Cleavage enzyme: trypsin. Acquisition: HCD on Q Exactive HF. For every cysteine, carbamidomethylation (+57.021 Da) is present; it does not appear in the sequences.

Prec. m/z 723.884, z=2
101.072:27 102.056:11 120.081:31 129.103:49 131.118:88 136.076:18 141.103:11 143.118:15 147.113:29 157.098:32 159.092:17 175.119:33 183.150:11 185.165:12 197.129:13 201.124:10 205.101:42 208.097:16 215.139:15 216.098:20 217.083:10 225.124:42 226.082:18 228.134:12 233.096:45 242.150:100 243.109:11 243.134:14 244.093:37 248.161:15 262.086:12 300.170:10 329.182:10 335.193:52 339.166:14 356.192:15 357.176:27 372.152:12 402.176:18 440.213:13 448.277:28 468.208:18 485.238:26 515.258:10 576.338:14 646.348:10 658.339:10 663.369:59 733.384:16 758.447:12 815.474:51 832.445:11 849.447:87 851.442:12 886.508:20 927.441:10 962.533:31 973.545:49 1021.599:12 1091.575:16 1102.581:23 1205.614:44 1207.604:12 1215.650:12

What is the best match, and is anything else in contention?
LQNEIWSQISTK, probability 99%

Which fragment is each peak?
242.150 -> b2+ | 849.447 -> y7+ | 663.369 -> y6+ | 335.193 -> y3+ | 129.103 -> y1-H2O+ | 1205.614 -> y10+ | 225.124 -> b2-NH3+ | 962.533 -> y8+ | 147.113 -> y1+ | 448.277 -> y4+ | 101.072 -> imm Q | 357.176 -> int. NEI | 485.238 -> b4+ | 468.208 -> b4-NH3+ | 402.176 -> int. WSQ | 159.092 -> imm W | 1091.575 -> y9+ | 248.161 -> y2+ | 356.192 -> b3+ | 339.166 -> b3-NH3+ | 576.338 -> y5+ | 372.152 -> int. QNE | 102.056 -> imm E | 646.348 -> y6-NH3+ | 658.339 -> y11-H2O++ | 329.182 -> int. SQI

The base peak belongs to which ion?
The m/z 242.150 peak is b2+, meaning the first 2 residues (LQ), charge 1+.

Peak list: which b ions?
b2, b3 and b4.

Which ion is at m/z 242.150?
The peak at m/z 242.150 belongs to b2+, i.e. the first 2 residues (LQ), charge 1+.

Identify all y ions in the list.
y1, y2, y3, y4, y5, y6, y7, y8, y9 and y10.